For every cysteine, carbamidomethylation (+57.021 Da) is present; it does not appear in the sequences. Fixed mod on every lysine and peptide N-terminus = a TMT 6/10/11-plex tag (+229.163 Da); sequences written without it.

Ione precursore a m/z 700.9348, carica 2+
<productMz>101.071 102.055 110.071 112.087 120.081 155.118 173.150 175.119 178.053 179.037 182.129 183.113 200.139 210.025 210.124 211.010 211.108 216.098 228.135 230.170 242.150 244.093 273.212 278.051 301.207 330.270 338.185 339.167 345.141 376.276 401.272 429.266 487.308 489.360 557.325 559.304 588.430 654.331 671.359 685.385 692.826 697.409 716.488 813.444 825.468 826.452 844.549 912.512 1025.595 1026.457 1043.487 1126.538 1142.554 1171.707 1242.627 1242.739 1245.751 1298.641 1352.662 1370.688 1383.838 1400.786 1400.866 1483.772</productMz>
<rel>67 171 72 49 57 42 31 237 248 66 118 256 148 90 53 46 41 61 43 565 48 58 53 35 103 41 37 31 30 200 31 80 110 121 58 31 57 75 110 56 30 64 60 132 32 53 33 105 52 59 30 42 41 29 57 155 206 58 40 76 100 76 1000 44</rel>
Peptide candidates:
* AQQQQVLK: 99%
Modified residues: only the fixed ones; Monoisotopic mass: 1399.8553 Da; Error: -0.2 ppm; Bond coverage: 7 of 7; Organism: Homo sapiens; Precursor neutral mass: 1399.855 Da
Peak annotations:
mz,ion
376.276,y1
489.360,y2
588.430,y3
716.488,y4
844.549,y5
301.207,b1
429.266,b2
557.325,b3
685.385,b4
813.444,b5
912.512,b6
1025.595,b7
273.212,a1
401.272,a2
1400.866,prec
101.071,imm Q
230.170,cleaved tag

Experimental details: The biological material was derived from Homo sapiens. Recorded for this sample: material: esophageal biopsy; multiplexed: Barrett's esophagus, paired adjacent normal and non-Barrett's control biopsies. The digest was prepared with trypsin. Acquisition instrument: Q Exactive HF-X. Fragment peaks have been charge-reduced to 1+ wherever their charge could be determined.